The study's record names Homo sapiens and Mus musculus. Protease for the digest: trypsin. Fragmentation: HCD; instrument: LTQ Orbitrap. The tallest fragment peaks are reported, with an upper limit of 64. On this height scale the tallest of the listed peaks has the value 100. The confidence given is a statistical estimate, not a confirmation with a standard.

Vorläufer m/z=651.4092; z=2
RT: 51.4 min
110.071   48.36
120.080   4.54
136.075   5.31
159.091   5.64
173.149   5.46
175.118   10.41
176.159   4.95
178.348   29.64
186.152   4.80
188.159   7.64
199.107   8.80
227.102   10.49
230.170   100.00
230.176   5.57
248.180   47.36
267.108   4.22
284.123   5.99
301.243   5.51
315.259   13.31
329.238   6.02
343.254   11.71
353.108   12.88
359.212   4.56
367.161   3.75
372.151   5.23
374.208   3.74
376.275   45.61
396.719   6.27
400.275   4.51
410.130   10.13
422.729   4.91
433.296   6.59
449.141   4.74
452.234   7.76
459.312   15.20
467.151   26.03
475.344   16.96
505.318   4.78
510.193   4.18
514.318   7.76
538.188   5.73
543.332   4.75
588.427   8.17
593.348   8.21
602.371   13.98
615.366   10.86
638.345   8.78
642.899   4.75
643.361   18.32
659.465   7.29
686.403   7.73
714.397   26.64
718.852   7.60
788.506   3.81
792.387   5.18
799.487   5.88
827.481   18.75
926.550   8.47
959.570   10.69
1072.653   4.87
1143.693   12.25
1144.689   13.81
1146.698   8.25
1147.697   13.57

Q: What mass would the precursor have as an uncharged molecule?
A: The calculation (m/z − 1.00728) × 2 returns 1300.804 Da.

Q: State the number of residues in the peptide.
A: Its length is 8 residues.

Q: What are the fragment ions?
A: y1 +K[+229.1629] (376.28) | y2 +V (475.34) | y3 +I (588.43) | y4 +A (659.47) | y5 +E (788.51) | y7 +GN (959.57) | b1 +[+229.1629]-I (343.25) | b2 +G (400.28) | b3 +N (514.32) | b4 +E (643.36) | b5 +A (714.40) | b6 +I (827.48) | b7 +V (926.55) | a1 (315.26) | a4 (615.37) | a5 (686.40) | a6 (799.49) | parent-NH3++ (642.90) | int GNEA (372.15) | intact tag (230.17)

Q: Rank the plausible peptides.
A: [+229.1629]-IGNEAIVK[+229.1629]
ID confidence: 0.99